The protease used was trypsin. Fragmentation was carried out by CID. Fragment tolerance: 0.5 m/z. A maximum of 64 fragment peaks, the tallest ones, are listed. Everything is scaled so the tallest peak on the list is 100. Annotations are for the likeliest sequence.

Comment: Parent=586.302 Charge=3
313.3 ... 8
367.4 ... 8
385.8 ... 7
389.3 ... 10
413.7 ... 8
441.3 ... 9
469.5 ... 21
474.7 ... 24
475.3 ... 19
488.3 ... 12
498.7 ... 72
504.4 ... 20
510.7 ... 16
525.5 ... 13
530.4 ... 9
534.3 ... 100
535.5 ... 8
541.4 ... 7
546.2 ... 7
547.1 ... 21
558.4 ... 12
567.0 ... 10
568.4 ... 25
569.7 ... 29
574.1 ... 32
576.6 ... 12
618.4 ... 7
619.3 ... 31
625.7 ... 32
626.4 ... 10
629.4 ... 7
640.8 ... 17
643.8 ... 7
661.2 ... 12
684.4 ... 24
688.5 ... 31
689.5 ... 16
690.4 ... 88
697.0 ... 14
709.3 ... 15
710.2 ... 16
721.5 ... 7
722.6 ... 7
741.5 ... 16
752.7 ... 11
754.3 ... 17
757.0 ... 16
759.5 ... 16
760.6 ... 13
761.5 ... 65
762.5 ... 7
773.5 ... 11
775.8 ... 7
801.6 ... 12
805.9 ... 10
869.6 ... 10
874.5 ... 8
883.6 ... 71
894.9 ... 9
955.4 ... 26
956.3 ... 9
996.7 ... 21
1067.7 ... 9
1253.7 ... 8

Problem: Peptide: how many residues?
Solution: Peptide length = 16 residues.

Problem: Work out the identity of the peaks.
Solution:
| m/z | ion |
|---|---|
| 504.4 | y4 |
| 619.3 | y5 |
| 690.4 | y6 |
| 761.5 | y7 |
| 874.5 | y8 |
| 567.0 | y10++ |
| 721.5 | y13++ |
| 757.0 | y14++ |
| 625.7 | b6 |
| 313.3 | b6++ |
| 883.6 | b8 |
| 996.7 | b9 |
| 498.7 | b9++ |
| 1067.7 | b10 |
| 534.3 | b10++ |
| 1253.7 | b12 |
| 709.3 | b13++ |
| 773.5 | b14++ |
| 525.5 | b10-H2O++ |
| 618.4 | b12-H2O++ |
| 762.5 | y7 iso1 |

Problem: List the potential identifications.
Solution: MIAPVLEELAADYEGK(+8.01)
Reliability: confident

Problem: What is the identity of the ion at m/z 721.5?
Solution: The peak at m/z 721.5 comes from y13++, that is, the last 13 residues (PVLEELAADYEGK), charge 2+.

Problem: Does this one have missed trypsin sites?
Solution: Missed sites: 0.